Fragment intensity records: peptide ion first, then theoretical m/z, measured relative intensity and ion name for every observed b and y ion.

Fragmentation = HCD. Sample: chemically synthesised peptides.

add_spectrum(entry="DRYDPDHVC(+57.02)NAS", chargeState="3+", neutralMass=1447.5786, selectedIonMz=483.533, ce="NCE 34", mz=[106.050,177.087,272.135,275.616,291.130,344.148,435.199,450.186,450.187,499.720,550.226,550.229,579.735,636.757,647.278,672.275,762.305,899.364,899.368,998.433], intensity=[67,7,8,7,2,2,14,100,100,50,75,75,47,50,4,12,28,12,12,4], label=["y(1)","y(2)","b(2)","b(4)²⁺","y(3)","y(6)²⁺","b(3)","b(7)²⁺","y(8)²⁺","b(8)²⁺","b(4)","y(5)","b(9)²⁺","b(10)²⁺","b(5)","b(11)²⁺","b(6)","b(7)","y(8)","b(8)"])

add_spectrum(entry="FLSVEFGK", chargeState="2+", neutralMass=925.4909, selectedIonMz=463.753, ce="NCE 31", mz=[147.113,204.134,261.160,348.192,351.203,390.219,480.245,579.314,666.346,779.430], intensity=[7,12,20,2,28,1,16,9,100,17], label=["y(1)","y(2)","b(2)","b(3)","y(3)","y(7)²⁺","y(4)","y(5)","y(6)","y(7)"])

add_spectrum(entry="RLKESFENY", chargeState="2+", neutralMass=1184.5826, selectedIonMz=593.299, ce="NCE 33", mz=[182.081,264.169,270.192,296.124,307.685,381.219,398.287,425.167,445.740,502.762,527.330,614.362,761.430,890.473,1004.516], intensity=[37,2,14,28,2,7,15,2,31,41,25,17,29,100,26], label=["y(1)","b(4)²⁺","b(2)","y(2)","b(5)²⁺","b(6)²⁺","b(3)","y(3)","b(7)²⁺","b(8)²⁺","b(4)","b(5)","b(6)","b(7)","b(8)"])

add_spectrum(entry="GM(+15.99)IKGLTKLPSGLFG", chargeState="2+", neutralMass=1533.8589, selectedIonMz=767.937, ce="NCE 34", mz=[205.064,223.108,318.148,336.192,423.249,446.243,479.791,503.265,571.834,577.298,600.344,609.366,616.349,656.886,665.908,690.382,717.396,730.421,739.426,818.477,845.491,919.525,958.575,1032.609,1089.630,1142.660,1199.682,1217.725,1312.766,1330.809], intensity=[100,42,17,2,1,2,3,7,4,56,8,10,11,12,3,12,8,5,1,5,7,9,15,3,21,3,1,9,1,3], label=["b(2)","y(2)","b(3)","y(3)","b(8)²⁺","b(4)","b(9)²⁺","b(5)","b(11)²⁺","y(6)","b(12)²⁺","y(12)²⁺","b(6)","b(13)²⁺","y(13)²⁺","y(7)","b(7)","b(14)²⁺","y(14)²⁺","y(8)","b(8)","y(9)","b(9)","y(10)","y(11)","b(11)","b(12)","y(12)","b(13)","y(13)"])

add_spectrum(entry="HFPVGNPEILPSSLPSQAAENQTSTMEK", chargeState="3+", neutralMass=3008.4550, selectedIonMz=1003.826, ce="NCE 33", mz=[147.113,276.155,285.135,375.190,407.196,439.711,481.256,496.253,508.244,538.277,552.795,595.276,652.320,696.323,761.346,824.382,878.416,938.425,953.447,991.500,1067.467,1104.584,1138.505,1209.542,1375.700,1424.632,1488.785,1521.685,1905.886], intensity=[15,14,26,9,13,22,8,22,12,5,12,21,51,22,22,13,56,27,5,66,26,100,40,27,8,11,20,74,5], label=["y(1)","y(2)","b(2)","b(7)²⁺","y(3)","b(8)²⁺","b(4)","b(9)²⁺","y(4)","b(5)","b(10)²⁺","y(5)","b(6)","y(6)","y(14)²⁺","y(7)","b(8)","y(8)","y(18)²⁺","b(9)","y(9)","b(10)","y(10)","y(11)","b(13)","y(13)","b(14)","y(14)","y(18)"])

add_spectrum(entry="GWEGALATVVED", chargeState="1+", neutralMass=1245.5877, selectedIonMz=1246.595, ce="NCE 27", mz=[501.209,614.293,685.330,786.378,885.446,984.515], intensity=[59,43,89,100,55,50], label=["b(5)","b(6)","b(7)","b(8)","b(9)","b(10)"])